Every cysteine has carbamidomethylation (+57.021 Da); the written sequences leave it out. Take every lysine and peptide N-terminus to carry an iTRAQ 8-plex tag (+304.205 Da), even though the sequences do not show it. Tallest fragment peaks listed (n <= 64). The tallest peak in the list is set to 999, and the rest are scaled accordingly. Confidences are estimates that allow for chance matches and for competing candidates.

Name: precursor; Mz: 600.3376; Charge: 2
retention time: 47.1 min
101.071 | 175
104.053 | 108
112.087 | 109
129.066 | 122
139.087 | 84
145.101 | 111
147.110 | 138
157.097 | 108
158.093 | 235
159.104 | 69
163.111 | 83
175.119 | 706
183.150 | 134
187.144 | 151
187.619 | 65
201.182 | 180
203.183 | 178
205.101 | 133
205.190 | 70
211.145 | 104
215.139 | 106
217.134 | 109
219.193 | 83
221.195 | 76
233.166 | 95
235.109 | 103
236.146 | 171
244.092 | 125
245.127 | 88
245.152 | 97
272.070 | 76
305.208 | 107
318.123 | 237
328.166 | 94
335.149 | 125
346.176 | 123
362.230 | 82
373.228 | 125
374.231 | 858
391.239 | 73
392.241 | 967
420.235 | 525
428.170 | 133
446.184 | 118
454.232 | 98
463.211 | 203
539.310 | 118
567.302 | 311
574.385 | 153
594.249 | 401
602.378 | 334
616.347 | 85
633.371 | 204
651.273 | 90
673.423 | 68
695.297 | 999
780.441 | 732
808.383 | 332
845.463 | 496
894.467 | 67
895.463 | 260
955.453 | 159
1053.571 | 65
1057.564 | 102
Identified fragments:
175.119,y1
633.371,y5
780.441,y6
420.235,b1
567.302,b2
158.093,y1-NH3
616.347,y5-NH3
894.467,b5-H2O
392.241,a1
539.310,a2
328.166,internal PFT-H2O
346.176,internal PFT
112.087,immonium R-NH3
Peptide call: DFPFTIR
Confidence: likely, 80%
Alternatives: none of these (long shot, 20%)
Measured neutral mass: 1198.661 Da

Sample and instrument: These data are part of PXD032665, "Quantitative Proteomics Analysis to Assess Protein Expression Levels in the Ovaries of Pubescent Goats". Sampled organism(s): Capra hircus. Sample details: strain: Anhui white goat; material: ovary; itraq mix: prepubertal and pubertal ovaries. The peptides come from proteins digested with trypsin. Mass spectrometer: Q Exactive HF.